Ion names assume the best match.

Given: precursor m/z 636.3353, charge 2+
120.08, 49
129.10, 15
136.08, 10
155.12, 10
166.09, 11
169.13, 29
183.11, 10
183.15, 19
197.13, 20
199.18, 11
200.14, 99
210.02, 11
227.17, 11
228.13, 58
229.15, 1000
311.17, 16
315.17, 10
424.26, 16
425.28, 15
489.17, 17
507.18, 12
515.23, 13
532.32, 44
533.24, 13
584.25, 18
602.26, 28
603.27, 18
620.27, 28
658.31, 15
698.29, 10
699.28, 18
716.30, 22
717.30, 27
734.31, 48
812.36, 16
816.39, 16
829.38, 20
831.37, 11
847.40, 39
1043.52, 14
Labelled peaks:
229.15 y2 +PL
425.28 y4 +PV
228.13 b2 +NI
315.17 b3 +S
603.27 b7
734.31 b8 +M
847.40 b9 +L
1043.52 b11 +PV
716.30 b8-H2O
829.38 b9-H2O
200.14 a2
169.13 int. PV-CO
197.13 int. PV
Leading candidate: NISSGSGMLPVPL
Match confidence: 99%
Next best: none in contention
Modifications: none
Formula: C55H94N14O18S
Calculated mass: 1270.6591 Da
Precursor mass error: -2.4 ppm
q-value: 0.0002
Protein's organism: Homo sapiens
Precursor neutral mass: 1270.656 Da
Residues the ladder does not order: N1-I2, S4-G7, P10-V11, P12-L13

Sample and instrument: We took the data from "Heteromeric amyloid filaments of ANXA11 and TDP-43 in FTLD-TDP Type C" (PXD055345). The sample was taken from Homo sapiens. Sample details: material: prefrontal cortex, sarkosyl-insoluble filament extract; clinical group: FTLD-TDP type C; extract: sarkosyl-insoluble, chymotrypsin digest; fraction: 2. Digestion of the proteins employed chymotrypsin. Instrument = Q Exactive Plus; fragmentation = HCD.